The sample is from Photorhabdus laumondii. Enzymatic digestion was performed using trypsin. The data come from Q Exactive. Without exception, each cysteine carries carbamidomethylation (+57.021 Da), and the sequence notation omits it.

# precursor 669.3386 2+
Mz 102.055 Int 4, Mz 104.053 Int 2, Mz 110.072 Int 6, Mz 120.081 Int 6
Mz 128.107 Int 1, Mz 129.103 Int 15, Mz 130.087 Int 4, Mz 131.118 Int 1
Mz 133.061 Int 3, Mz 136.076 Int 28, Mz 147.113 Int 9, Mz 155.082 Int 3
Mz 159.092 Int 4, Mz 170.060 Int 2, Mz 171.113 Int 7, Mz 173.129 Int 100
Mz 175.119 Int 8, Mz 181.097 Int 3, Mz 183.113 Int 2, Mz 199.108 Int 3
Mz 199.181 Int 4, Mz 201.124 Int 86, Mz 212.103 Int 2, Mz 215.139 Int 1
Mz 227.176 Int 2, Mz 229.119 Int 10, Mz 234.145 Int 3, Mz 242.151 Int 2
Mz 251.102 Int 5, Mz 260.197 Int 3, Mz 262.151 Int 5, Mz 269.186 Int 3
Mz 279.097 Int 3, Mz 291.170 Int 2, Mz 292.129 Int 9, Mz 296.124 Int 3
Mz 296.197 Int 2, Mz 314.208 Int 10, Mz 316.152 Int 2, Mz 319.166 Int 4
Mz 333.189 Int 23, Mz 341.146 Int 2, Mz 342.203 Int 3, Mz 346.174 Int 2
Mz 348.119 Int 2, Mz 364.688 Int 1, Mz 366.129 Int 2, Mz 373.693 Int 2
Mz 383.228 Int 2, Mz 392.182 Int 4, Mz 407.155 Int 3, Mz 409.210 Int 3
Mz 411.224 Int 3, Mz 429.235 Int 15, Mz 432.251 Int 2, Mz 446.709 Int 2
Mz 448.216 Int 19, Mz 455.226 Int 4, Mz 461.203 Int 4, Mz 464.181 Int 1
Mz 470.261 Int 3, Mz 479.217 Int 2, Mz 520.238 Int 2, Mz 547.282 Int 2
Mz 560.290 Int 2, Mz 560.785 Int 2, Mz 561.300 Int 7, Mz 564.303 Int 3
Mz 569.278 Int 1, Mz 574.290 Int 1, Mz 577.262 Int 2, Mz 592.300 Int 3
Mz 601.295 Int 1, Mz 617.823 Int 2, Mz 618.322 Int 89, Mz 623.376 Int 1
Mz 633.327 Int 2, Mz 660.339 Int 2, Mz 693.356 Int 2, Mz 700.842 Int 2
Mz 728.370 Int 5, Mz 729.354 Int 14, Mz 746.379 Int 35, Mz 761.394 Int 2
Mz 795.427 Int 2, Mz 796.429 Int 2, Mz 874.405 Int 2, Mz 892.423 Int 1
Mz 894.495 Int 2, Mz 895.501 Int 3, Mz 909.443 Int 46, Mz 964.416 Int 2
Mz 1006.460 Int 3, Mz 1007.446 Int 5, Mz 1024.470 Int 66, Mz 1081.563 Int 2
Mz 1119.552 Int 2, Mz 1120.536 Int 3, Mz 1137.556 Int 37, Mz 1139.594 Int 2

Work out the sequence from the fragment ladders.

Precursor (2+) at m/z 669.3386: neutral mass 1336.663 Da.

y series | from C-terminus | start H2O + H+ (19.018):
y1 175.119: +156.101 = R
y2 262.151: +87.032 = S
y3 333.189: +71.038 = A
y4 448.216: +115.027 = D
y5 561.300: +113.084 = L/I
y6 618.322: +57.022 = G
y7 746.379: +128.057 = Q
y8 909.443: +163.064 = Y
y9 1024.470: +115.027 = D
y10 1137.556: +113.086 = L/I
From: last y ion; to: whole peptide (MH+); difference: 200.11 = a gap (could be L/I + S, or T + V, in either order)

b series, N-terminal residue first, counted from a proton (1.007):
b2 201.124: +200.117 = a gap (could be L/I + S, or T + V, in either order)
b3 314.208: +113.084 = L/I
b4 429.235: +115.027 = D
b5 592.300: +163.065 = Y

Sequence with mass gaps: [200.117]LDYQGLDASR. Any L could be I.

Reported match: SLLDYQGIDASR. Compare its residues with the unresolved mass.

SL accounts for the 200.117 gap (calc. 200.116).
Its calculated mass is 1336.662 Da, and the precursor gives 1336.663.

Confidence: 0.99
Annotated peaks: 173.13 a_2, 618.32 y_6, 201.12 b_2, 1024.47 y_9, 909.44 y_8, 1137.56 y_10, 746.38 y_7, 136.08 Y immonium, 333.19 y_3, 448.22 y_4, 429.24 b_4, 729.35 y_7-NH3, 229.12 int LD, 314.21 b_3, 292.13 int YQ, 175.12 y_1, 561.30 y_5, 171.11 int GI, 262.15 y_2, 728.37 y_7-H2O, 251.10 int DY-CO, 1007.45 y_9-NH3, 455.23 y_8^2+, 392.18 int LDY, 199.18 int LL-CO, 411.22 b_4-H2O, 342.20 int LLD, 564.30 a_5, 279.10 int DY, 1120.54 y_10-NH3, 592.30 b_5, 407.16 int DYQ, 1006.46 y_9-H2O, 296.20 b_3-H2O, 1119.55 y_10-H2O, 227.18 int LL, 183.11 b_2-H2O, 520.24 int LDYQ, 446.71 y_8-NH3^2+, 373.69 y_7^2+, 660.34 parent-H2O^2+, 892.42 y_8-NH3, 601.30 y_6-NH3, 364.69 y_7-H2O^2+, 574.29 b_5-H2O, 464.18 int DYQG, 569.28 y_10^2+